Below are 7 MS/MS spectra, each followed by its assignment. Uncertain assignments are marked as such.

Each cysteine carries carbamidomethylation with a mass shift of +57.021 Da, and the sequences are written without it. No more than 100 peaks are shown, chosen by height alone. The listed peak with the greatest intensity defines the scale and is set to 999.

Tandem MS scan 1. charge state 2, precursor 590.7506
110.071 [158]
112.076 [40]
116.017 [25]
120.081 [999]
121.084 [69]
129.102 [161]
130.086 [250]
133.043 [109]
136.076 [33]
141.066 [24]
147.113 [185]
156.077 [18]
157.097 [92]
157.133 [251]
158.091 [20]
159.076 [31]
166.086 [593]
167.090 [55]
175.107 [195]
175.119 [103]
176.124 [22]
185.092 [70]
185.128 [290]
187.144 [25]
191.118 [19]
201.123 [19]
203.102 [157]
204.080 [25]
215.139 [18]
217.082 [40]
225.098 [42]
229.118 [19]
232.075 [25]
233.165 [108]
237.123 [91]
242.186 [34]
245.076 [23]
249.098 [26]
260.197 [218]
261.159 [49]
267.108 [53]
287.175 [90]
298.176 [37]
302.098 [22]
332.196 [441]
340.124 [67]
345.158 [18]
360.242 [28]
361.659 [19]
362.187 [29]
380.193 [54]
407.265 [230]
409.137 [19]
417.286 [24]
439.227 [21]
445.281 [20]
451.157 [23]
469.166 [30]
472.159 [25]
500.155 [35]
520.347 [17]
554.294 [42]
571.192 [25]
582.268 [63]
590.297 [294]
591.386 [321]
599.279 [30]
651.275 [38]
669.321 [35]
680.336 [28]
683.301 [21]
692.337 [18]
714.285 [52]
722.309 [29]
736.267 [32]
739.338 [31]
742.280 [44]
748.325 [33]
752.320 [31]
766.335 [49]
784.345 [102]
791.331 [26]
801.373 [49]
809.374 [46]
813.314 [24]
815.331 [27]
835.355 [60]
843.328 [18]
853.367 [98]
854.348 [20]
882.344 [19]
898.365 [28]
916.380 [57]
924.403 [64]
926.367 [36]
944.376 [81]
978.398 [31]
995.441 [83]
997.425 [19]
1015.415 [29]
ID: unidentified

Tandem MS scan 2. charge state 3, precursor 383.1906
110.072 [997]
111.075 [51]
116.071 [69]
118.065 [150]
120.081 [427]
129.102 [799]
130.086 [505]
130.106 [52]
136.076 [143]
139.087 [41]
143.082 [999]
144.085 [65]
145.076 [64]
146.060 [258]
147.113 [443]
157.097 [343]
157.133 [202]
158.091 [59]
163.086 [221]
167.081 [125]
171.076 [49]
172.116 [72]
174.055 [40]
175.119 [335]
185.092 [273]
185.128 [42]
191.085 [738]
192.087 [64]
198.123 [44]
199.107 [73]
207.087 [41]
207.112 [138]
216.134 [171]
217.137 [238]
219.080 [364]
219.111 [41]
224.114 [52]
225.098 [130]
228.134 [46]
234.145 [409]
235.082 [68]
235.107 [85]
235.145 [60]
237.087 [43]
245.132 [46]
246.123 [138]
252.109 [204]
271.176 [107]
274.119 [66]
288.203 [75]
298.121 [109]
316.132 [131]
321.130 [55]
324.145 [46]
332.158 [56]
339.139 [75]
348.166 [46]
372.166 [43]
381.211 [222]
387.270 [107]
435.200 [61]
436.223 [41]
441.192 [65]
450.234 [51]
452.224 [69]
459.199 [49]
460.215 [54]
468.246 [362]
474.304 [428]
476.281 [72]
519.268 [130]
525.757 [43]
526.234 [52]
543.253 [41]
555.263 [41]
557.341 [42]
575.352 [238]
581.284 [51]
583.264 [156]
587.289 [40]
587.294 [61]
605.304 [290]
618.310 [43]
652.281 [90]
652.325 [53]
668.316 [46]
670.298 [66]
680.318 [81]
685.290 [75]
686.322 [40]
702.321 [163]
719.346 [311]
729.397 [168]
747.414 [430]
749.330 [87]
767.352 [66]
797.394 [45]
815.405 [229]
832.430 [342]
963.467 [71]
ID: PSMLNHSFSK, near certain
Elemental formula: C50H78N14O15S
Explained intensity: 61%
Peak identities: 110.072 [H immonium], 129.102 [y1-H2O+], 191.085 [int(SM-CO)], 130.086 [y1-NH3+], 147.113 [y1+], 120.081 [F immonium], 234.145 [y2+], 219.080 [int(SM)], 468.246 [y4+], 157.097 [a2+], 832.430 [y7+], 719.346 [y6+], 605.304 [y5+], 185.092 [b2+], 217.137 [int(ML-CO)], 815.405 [y7-NH3+], 381.211 [y3+], 252.109 [int(NH)], 216.134 [y2-H2O+], 702.321 [y6-NH3+], 207.112 [int(SF-CO)], 316.132 [b3+], 225.098 [int(HS)], 167.081 [b2-H2O+], 298.121 [b3-H2O+], 235.107 [int(SF)], 680.318 [b6+], 339.139 [int(NHS)], 963.467 [y8+], 452.224 [int(LNHS)], 767.352 [b7+], 192.087 [int(SM-CO) isotope], 587.294 [y5-H2O+], 235.145 [y2+ isotope], 321.130 [int(NHS-H2O)], 652.325 [a6+], 526.234 [b5-NH3+], 224.114 [int(NH-CO)], 130.106 [y1-H2O+ isotope], 450.234 [y4-H2O+], 111.075 [H immonium isotope], 459.199 [int(HSFS)], 245.132 [int(ML)], 228.134 [int(LN)], 525.757 [y9++], 372.166 [int(HSF)], 207.087 [int(HS-H2O)]

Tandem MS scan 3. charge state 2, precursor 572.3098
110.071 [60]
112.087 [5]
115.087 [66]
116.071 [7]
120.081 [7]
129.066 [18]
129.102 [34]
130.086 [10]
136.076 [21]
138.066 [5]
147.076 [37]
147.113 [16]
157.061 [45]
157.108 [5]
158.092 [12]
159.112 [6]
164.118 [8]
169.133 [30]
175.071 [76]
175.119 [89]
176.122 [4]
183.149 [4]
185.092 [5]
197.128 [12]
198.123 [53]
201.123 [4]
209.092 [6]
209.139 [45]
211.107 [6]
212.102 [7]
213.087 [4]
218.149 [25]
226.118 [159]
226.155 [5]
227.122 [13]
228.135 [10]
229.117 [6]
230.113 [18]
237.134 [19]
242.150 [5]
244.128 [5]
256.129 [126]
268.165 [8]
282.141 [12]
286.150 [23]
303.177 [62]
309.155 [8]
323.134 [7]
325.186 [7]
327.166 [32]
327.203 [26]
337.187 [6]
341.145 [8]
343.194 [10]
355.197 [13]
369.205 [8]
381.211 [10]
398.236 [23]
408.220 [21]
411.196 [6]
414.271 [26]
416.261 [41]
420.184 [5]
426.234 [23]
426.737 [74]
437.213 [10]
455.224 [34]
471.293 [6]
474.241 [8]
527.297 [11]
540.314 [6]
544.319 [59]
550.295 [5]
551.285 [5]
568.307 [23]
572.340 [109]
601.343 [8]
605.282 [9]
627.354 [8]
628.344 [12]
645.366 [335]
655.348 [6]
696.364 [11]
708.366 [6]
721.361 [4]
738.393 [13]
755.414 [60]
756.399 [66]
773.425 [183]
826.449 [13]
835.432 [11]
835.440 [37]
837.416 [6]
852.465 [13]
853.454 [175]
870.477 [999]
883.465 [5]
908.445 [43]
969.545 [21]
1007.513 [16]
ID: SSVPQTQIQR, near certain
Elemental formula: C47H82N16O17
Explained intensity: 76%
Peak identities: 870.477 [y7+], 645.366 [y5+], 773.425 [y6+], 853.454 [y7-NH3+], 226.118 [int(PQ)], 256.129 [b3-H2O+], 175.119 [y1+], 175.071 [b2+], 426.737 [y7-H2O++], 756.399 [y6-NH3+], 303.177 [y2+], 755.414 [y6-H2O+], 544.319 [y4+], 198.123 [int(PQ-CO)], 157.061 [b2-H2O+], 416.261 [y3+], 147.076 [a2+], 455.224 [int(PQTQ)], 327.166 [int(PQT)], 169.133 [int(VP-CO)], 568.307 [int(PQTQI)], 286.150 [y2-NH3+], 426.234 [int(VPQT)], 969.545 [y8+], 230.113 [int(QT)], 227.122 [int(PQ) isotope], 852.465 [y7-H2O+], 197.128 [int(VP)], 158.092 [y1-NH3+], 628.344 [y5-NH3+], 527.297 [y4-NH3+], 696.364 [int(PQTQIQ)], 309.155 [int(PQT-H2O)], 627.354 [y5-H2O+], 212.102 [int(QT-H2O)], 325.186 [int(VPQ)], 242.150 [int(QI)], 112.087 [R-NH3 immonium], 157.108 [y1-H2O+], 176.122 [y1+ isotope]

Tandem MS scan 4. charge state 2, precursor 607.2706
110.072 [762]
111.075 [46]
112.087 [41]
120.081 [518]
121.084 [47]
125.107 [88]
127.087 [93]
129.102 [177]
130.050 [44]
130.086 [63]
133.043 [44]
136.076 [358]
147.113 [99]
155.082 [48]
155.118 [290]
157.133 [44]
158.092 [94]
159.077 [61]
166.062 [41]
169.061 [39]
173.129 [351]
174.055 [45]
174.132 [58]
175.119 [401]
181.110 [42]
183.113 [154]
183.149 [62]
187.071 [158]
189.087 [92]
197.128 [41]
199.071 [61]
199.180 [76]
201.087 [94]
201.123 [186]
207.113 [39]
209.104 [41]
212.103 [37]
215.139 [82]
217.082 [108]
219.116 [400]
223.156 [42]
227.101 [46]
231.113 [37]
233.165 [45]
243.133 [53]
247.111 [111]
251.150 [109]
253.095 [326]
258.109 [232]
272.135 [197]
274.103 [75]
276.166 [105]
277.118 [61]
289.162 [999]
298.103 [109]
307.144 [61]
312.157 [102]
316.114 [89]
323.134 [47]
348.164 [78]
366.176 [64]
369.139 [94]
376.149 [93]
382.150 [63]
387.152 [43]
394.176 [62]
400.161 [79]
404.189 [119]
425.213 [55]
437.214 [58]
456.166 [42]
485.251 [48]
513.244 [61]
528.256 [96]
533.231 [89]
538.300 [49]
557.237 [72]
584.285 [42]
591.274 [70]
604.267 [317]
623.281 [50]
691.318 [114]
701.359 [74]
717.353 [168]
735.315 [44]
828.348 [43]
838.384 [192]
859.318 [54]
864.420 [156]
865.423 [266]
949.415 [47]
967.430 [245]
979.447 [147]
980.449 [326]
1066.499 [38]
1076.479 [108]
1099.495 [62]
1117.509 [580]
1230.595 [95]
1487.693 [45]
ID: M[Oxidation]VEFYYW[Trp->Kynurenin]R, likely
Peak identities: 120.081 [F immonium], 175.119 [y1+], 219.116 [a2+], 136.076 [Y immonium], 967.430 [y6+], 838.384 [y5+], 183.113 [b2-CH4SO+], 691.318 [y4+], 247.111 [b2+], 312.157 [b3-CH4SO+], 528.256 [y3+], 158.092 [y1-NH3+], 376.149 [b3+], 949.415 [y6-H2O+], 121.084 [F immonium isotope], 112.087 [R-NH3 immonium], 1066.499 [y7+]

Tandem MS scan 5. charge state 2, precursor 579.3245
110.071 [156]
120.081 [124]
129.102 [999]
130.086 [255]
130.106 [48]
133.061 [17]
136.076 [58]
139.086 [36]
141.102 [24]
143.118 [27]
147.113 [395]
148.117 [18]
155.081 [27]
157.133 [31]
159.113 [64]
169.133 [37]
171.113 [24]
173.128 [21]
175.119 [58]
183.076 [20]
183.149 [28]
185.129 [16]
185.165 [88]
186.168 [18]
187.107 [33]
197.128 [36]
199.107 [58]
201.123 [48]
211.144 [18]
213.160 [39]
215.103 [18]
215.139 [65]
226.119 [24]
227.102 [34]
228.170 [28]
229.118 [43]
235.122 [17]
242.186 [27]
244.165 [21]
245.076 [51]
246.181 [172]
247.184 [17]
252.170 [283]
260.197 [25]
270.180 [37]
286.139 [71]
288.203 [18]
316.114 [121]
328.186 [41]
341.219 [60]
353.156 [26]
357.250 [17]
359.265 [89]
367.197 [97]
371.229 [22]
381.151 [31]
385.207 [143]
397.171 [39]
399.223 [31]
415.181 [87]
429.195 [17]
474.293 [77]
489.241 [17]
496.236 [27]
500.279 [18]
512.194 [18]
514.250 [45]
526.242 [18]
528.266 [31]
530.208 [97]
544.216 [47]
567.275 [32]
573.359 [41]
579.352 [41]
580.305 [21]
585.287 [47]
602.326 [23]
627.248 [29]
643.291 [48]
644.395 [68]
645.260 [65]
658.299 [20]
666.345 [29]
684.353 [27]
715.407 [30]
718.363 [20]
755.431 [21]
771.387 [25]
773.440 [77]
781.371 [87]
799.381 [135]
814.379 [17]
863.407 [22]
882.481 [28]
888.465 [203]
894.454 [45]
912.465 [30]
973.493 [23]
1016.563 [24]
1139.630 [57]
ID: [Formyl]-LKDEAVDIVK, very likely
Elemental formula: C51H88N12O18
Explained intensity: 69%
Organism: Spodoptera frugiperda
Peak identities: 129.102 [y1-H2O+], 147.113 [y1+], 252.170 [b2-H2O+], 130.086 [y1-NH3+], 888.465 [y8+], 246.181 [y2+], 385.207 [b3+], 799.381 [b7+], 316.114 [int(DEA)], 367.197 [b3-H2O+], 359.265 [y3+], 185.165 [int(IV-CO)], 781.371 [b7-H2O+], 415.181 [int(DEAV)], 474.293 [y4+], 773.440 [y7+], 286.139 [int(AVD)], 644.395 [y6+], 245.076 [int(DE)], 130.106 [y1-H2O+ isotope], 201.123 [int(DI-CO)], 585.287 [b5+], 894.454 [b8-H2O+], 514.250 [b4+], 229.118 [int(DI)], 328.186 [int(VDI)], 573.359 [y5+], 213.160 [int(IV)], 270.180 [b2+], 187.107 [int(VD-CO)], 567.275 [b5-H2O+], 399.223 [int(AVDI)], 912.465 [b8+], 666.345 [b6-H2O+], 228.170 [y2-H2O+], 242.186 [a2+], 143.118 [int(AV-CO)], 684.353 [b6+], 496.236 [b4-H2O+], 771.387 [a7+], 171.113 [int(AV)], 1016.563 [y9+], 755.431 [y7-H2O+], 148.117 [y1+ isotope], 186.168 [int(IV-CO) isotope], 215.103 [int(VD)], 247.184 [y2+ isotope]

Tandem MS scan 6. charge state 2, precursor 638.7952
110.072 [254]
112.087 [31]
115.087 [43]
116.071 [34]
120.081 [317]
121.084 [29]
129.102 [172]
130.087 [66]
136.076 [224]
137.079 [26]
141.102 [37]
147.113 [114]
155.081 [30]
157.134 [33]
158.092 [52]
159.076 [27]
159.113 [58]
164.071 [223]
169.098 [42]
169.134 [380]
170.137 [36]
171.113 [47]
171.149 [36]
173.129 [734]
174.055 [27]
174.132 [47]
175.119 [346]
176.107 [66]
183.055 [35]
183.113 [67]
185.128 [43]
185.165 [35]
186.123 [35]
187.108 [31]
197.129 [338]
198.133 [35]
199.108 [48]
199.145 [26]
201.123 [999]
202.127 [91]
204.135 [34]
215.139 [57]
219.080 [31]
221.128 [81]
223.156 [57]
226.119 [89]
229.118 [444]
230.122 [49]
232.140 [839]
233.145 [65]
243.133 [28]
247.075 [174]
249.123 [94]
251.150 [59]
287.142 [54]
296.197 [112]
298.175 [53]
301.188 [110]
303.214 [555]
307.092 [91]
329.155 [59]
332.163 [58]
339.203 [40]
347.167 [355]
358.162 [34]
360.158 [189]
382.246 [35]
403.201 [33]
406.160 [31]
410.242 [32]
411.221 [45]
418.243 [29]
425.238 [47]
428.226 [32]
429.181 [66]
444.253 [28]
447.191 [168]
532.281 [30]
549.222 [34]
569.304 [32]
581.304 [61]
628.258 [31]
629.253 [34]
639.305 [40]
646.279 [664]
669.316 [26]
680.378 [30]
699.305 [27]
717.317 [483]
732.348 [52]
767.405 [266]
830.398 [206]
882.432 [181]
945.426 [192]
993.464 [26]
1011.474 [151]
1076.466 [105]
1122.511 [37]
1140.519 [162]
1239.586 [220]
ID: SLMDIAPSDN[Deamidated]GR, near certain
Elemental formula: C51H85N15O21S
Explained intensity: 53%
Organism: Spodoptera frugiperda
Peak identities: 201.123 [b2+], 232.140 [y2+], 173.129 [a2+], 646.279 [y6+], 717.317 [y7+], 229.118 [int(DI)], 347.167 [y3+], 175.119 [y1+], 830.398 [y8+], 945.426 [y9+], 360.158 [int(LMD)], 247.075 [int(MD)], 447.191 [b4+], 1076.466 [y10+], 202.127 [b2+ isotope], 183.113 [b2-H2O+], 429.181 [b4-H2O+], 233.145 [y2+ isotope], 329.155 [y3-H2O+], 332.163 [b3+], 158.092 [y1-NH3+], 230.122 [int(DI) isotope], 174.132 [a2+ isotope], 185.128 [int(IA)], 169.098 [int(AP)], 141.102 [int(AP-CO)], 629.253 [y6-NH3+], 549.222 [y5+], 157.134 [int(IA-CO)], 112.087 [R-NH3 immonium], 219.080 [int(MD-CO)], 699.305 [y7-H2O+]

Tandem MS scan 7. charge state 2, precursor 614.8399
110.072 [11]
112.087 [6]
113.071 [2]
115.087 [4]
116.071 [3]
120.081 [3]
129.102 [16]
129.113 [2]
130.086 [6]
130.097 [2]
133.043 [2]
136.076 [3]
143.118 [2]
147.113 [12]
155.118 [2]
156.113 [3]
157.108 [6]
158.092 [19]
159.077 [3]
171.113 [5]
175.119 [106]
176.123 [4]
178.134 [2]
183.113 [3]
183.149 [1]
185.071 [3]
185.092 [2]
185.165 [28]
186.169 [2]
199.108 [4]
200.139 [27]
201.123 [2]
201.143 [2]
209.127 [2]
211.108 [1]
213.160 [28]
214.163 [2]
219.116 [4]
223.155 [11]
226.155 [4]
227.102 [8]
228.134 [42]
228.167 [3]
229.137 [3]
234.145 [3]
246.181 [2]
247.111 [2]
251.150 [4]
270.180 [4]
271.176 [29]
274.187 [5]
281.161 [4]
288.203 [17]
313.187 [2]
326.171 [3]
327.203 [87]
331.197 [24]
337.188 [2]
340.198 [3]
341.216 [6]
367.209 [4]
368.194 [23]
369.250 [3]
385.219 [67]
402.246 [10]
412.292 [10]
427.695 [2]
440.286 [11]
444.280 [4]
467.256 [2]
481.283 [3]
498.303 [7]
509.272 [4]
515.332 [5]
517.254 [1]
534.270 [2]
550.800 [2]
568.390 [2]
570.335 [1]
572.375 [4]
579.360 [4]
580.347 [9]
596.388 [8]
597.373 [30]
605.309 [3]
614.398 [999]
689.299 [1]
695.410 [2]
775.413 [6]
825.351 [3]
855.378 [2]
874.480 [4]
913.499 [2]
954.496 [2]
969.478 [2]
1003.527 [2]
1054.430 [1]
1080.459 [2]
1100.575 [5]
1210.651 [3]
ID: KPEVGLACNLK, very likely
Elemental formula: C53H93N15O16S
Explained intensity: 9%
Peak identities: 327.203 [a3+], 129.102 [y1-H2O+], 147.113 [y1+], 130.086 [y1-NH3+], 775.413 [y7+], 1100.575 [y10+], 874.480 [y8+], 226.155 [b2+], 605.309 [y5+], 534.270 [y4+], 337.188 [b3-H2O+], 133.043 [C(cam) immonium], 209.127 [b2-NH3+], 969.478 [b9+], 695.410 [b7+], 1003.527 [y9+], 550.800 [y10++]

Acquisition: Organisms in this study: Spodoptera frugiperda and Trichoplusia ni. The digesting enzyme was trypsin. Where isotope peaks gave a fragment's charge, it was converted to its singly charged m/z.